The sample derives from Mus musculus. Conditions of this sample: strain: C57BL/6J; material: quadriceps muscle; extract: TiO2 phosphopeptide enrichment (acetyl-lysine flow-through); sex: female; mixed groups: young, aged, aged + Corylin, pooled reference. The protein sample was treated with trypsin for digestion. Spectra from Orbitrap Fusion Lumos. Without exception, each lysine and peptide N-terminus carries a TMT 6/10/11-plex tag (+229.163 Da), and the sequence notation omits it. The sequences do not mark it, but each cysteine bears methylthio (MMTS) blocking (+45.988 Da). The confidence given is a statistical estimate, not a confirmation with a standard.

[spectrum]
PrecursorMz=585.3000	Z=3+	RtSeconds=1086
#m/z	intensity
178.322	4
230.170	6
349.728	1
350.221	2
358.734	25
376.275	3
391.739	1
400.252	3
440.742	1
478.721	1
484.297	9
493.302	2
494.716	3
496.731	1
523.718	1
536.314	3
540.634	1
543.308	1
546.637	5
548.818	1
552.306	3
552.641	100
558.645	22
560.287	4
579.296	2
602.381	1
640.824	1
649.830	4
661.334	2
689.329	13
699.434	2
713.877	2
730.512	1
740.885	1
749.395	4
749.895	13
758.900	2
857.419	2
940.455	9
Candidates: {"GSGEEPAT(ph)PSRK": "90%"}
Modified residues: phosphorylation on T8
Backbone bonds with an ion: 5 of 11
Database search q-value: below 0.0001
Protein match: Ran GTPase-activating protein 1 (Rangap1, P46061)
Neutral mass: 1752.878 Da
Labelled peaks: 230.17: whole tag, 349.73: y4-H2O++, 350.22: y4-NH3++, 358.73: y4++, 376.28: y1, 400.25: y5-H3PO4++, 484.30: y7-H3PO4++, 548.82: y8-H3PO4++, 552.64: prec-H3PO4+++, 560.29: b4, 579.30: prec-H2O+++, 602.38: y3-NH3, 640.82: b11-H3PO4++, 661.33: a5, 689.33: b5, 699.43: y4-NH3, 857.42: b7, 940.46: b8-H3PO4